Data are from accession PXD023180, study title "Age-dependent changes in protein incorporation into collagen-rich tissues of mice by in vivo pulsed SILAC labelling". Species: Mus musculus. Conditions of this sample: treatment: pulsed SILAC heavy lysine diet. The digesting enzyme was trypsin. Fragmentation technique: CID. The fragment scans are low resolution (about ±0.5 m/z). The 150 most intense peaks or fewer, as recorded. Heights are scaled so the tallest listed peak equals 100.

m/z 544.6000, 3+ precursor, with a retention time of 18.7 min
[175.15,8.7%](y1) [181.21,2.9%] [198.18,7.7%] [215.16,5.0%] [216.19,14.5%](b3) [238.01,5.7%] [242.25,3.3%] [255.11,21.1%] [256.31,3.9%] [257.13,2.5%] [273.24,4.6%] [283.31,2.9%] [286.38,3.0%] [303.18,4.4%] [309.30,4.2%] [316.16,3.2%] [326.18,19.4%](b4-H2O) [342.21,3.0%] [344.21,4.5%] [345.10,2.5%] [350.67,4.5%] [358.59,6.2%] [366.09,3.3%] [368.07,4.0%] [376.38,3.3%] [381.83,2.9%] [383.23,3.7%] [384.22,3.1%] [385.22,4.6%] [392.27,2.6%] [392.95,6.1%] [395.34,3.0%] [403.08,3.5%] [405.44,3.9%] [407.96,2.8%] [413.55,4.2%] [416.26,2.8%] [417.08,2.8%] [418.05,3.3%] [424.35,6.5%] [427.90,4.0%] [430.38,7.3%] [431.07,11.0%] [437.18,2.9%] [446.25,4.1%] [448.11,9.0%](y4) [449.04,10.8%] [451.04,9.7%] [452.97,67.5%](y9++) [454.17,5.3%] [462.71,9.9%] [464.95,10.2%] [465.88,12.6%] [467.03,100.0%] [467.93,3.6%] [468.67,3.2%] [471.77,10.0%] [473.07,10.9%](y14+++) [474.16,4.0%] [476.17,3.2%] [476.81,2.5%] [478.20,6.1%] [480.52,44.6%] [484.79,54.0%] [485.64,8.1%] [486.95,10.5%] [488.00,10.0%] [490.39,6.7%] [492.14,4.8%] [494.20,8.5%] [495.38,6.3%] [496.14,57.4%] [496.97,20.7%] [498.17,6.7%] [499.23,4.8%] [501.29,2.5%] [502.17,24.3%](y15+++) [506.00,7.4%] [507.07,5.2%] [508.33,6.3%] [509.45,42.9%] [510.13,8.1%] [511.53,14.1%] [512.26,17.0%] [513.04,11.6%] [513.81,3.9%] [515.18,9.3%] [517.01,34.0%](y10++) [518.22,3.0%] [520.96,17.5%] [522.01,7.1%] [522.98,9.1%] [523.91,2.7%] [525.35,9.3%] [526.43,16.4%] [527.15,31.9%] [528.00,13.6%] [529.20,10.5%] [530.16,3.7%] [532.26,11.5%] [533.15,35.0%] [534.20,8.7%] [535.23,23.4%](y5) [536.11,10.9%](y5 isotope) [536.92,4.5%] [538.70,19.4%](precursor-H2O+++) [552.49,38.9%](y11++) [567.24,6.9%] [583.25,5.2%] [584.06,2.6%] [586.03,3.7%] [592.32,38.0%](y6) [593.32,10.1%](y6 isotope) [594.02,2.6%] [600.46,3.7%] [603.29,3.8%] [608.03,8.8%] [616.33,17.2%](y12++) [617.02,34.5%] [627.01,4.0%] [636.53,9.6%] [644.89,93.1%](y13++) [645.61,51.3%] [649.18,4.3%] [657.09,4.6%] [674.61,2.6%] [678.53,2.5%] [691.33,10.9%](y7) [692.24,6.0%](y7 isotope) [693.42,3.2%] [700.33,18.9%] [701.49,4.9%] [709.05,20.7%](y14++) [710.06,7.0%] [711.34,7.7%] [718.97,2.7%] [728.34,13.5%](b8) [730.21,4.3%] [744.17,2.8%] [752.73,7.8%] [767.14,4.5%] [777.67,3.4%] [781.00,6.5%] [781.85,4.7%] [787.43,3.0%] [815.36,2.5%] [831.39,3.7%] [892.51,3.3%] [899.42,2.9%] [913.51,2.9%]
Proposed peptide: AGSQGQAQGRVGSSADR
Reliability: 99%
Modifications: none
Elemental formula: C62H106N26O26
Share of listed intensity explained: 29%
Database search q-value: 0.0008
Precursor neutral mass: 1630.778 Da
Order taken from the database: A1-G2, G9-R10, S14-D16